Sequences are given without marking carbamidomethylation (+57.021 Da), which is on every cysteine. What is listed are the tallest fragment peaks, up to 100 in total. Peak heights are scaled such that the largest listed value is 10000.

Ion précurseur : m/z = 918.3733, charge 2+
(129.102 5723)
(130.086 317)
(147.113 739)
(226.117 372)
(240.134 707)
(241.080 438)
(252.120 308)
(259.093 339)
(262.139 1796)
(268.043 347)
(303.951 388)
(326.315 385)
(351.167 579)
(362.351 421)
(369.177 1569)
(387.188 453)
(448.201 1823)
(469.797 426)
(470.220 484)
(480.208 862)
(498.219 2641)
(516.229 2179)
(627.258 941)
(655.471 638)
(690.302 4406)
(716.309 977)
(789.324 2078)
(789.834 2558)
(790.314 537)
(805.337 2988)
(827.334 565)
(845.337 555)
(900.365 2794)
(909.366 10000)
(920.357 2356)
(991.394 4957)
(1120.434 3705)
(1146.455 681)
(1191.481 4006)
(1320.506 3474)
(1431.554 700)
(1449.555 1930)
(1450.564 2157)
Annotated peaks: 129.10 y1-H2O, 130.09 y1-NH3, 147.11 y1, 241.08 b2-H2O, 259.09 b2, 262.14 y2, 369.18 b3-H2O, 387.19 b3, 448.20 y4, 498.22 b4-H2O, 516.23 b4, 627.26 b5-H2O, 690.30 y7, 716.31 b6, 789.32 y15^2+, 805.34 y8, 827.33 b7-H2O, 845.34 b7, 909.37 precursor-H2O^2+, 920.36 y9, 991.39 y10, 1120.43 y11, 1146.46 b10, 1191.48 y12, 1320.51 y13, 1431.55 y14-H2O, 1449.56 y14, 1450.56 y14 isotope
Candidate peptides:
1. EEKEEAEADDGGQGEDK (confidence 0.99)
Modified residues: none
Calculated monoisotopic mass: 1834.7341 Da
Mass error: -1.1 ppm
Matched intensity: 85%
Backbone bonds with an ion: 12 of 16
Protein match: Midasin (MDN1, Q9NU22)
Position in protein: 4832-4848
Species: Homo sapiens

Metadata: The sample was prepared from Homo sapiens. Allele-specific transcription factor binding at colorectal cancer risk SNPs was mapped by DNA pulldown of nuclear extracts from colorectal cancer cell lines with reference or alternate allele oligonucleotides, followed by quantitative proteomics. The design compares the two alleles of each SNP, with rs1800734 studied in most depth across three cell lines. Experimental condition: strain: LoVo. The proteins were cleaved with trypsin. Fragment ions were generated by HCD.